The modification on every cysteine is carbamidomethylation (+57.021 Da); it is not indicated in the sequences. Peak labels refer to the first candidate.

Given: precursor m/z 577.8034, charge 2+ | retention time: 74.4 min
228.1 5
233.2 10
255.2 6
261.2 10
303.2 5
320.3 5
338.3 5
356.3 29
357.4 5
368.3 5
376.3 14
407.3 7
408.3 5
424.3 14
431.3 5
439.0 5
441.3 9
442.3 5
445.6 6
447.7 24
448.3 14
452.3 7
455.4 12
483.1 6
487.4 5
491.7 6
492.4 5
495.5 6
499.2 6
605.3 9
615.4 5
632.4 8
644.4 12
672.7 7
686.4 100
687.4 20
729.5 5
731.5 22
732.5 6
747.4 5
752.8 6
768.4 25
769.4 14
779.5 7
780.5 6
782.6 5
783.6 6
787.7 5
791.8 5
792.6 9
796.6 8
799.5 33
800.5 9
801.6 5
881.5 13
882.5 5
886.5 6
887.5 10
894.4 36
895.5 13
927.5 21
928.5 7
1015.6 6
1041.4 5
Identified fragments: y3 = 376.3 | y5 = 686.4 | y6 = 799.5 | y7 = 927.5 | b2 = 228.1 | b3 = 356.3 | b5 = 632.4 | b6 = 779.5 | y7-H2O++ = 455.4 | b3-H2O = 338.3 | b4-NH3 = 452.3 | b5-NH3 = 615.4 | a4 = 441.3 | b3 13C = 357.4 | y5 13C = 687.4 | y6 13C = 800.5 | y7 13C = 928.5
Top candidate: INQIYFSNR
P(correct): 0.99
Competing matches: none
Modified residues: none; Elemental formula: C52H79N15O15; Intensity explained: 42%; Cleavages seen: 5 of 8; Organism: Bdellovibrio bacteriovorus; Precursor neutral mass: 1153.592 Da; Residues whose order the peaks leave open: I1-N2, S7-R9

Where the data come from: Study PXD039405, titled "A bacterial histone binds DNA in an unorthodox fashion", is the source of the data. Proteolysis was carried out with trypsin. The peptide ions were fragmented by CID. Fragment m/z values are accurate only to about 0.5.